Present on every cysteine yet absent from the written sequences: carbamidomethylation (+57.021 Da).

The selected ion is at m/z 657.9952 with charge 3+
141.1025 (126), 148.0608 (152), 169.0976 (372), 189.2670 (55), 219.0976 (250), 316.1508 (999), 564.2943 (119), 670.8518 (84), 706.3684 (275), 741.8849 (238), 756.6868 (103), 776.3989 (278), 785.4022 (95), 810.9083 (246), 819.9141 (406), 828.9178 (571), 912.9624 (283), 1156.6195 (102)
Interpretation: KSEEGKQRAAAPSAASSPAE (0.90)
Mods: none; Precursor mass error: -1.0 ppm; Source protein: Golgb1 protein (Golgb1, B2RWW2); Location: 2836-2855; Organism: Mus musculus; Order not shown by the fragments: K1-A11, P12-S13
Labelled peaks:
  141.1025 int AP-CO
  148.0608 y1
  169.0976 int AP
  219.0976 y2
  316.1508 y3
  670.8518 b13++
  706.3684 b14++
  741.8849 b15++
  776.3989 b16-H2O++
  785.4022 b16++
  819.9141 b17-H2O++
  828.9178 b17++
  912.9624 b19++
  1156.6195 b11

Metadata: The spectra come from peptides that were not subjected to protease digestion. Acquired on Q Exactive.